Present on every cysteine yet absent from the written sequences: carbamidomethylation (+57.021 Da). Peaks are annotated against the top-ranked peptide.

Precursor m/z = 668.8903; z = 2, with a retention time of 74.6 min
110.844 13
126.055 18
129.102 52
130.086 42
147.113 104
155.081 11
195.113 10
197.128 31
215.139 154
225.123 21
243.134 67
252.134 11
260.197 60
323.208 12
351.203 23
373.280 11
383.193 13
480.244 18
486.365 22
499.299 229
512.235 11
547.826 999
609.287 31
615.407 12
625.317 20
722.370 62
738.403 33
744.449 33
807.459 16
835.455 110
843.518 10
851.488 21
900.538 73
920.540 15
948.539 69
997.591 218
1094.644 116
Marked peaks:
147.113 → y1
260.197 → y2
373.280 → y3
486.365 → y4
615.407 → y5
744.449 → y6
843.518 → y7
900.538 → y8
997.591 → y9
499.299 → y9(2+)
1094.644 → y10
547.826 → y10(2+)
243.134 → b2
722.370 → b7
129.102 → y1-H2O
130.086 → y1-NH3
225.123 → b2-H2O
215.139 → a2
155.081 → internal PG
195.113 → internal PP
252.134 → internal PPG
351.203 → internal PPGV
383.193 → internal PGVE
480.244 → internal PPGVE
512.235 → internal PGVEE
609.287 → internal PPGVEE
625.317 → internal PGVEEL
Suggested sequence: ELPPGVEELLLK
Reliability: confident, 99%
Could also be: n/a
Formula: C62H105N13O19; Monoisotopic mass: 1335.7650 Da; Error: +0.8 ppm; Share of listed intensity explained: 88%; Cleavages seen: 10 of 11; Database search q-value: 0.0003; Residues whose order the peaks leave open: E1-L2

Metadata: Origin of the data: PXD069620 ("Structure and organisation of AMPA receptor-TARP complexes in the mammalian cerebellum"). Species sampled: Sus scrofa domesticus. Recorded for this sample: material: cerebellar synaptosome AMPA receptor complexes; treatment: GluA4 nanobody (Nb74) pull-down. Proteolysis: trypsin. Measured on Q Exactive Plus (HCD).